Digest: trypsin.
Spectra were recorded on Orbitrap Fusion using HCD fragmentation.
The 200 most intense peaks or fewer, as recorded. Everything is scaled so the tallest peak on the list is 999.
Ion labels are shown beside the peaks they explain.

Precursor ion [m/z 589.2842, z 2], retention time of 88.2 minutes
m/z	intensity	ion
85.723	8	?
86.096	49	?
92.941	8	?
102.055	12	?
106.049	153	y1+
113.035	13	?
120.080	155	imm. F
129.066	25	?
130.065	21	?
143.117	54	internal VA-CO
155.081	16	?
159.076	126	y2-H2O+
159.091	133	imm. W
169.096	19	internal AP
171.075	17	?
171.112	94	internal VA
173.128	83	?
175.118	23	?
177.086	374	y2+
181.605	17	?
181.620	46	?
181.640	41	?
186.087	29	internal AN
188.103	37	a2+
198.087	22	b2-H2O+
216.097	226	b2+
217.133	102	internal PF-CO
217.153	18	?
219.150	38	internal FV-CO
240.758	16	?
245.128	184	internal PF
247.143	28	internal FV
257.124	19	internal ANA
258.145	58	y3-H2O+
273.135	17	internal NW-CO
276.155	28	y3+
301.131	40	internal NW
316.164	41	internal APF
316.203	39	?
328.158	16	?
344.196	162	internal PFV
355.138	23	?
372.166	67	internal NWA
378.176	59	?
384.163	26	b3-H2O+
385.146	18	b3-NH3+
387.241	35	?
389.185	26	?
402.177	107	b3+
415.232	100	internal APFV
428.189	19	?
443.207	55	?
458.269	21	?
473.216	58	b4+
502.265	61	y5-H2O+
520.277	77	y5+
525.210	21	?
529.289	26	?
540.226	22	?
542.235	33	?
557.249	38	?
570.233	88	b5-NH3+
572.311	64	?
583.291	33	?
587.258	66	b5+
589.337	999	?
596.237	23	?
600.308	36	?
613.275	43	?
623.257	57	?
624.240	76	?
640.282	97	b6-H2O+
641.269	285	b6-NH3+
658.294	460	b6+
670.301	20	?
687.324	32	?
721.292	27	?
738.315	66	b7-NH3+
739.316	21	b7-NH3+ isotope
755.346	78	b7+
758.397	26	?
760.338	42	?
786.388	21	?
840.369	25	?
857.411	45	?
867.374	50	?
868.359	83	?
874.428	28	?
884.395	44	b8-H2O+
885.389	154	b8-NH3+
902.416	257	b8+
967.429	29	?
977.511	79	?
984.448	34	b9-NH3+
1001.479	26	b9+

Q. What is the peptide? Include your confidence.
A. TNWANAPFVAS
Chance of being right: 99%

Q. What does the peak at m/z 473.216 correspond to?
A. m/z 473.216 corresponds to b4+, i.e. the first 4 residues (TNWA), charge 1+.

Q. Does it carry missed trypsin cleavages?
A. No missed sites.

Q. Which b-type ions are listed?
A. b2, b3, b4, b5, b6, b7, b8 and b9.

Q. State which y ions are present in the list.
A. y1, y2, y3 and y5.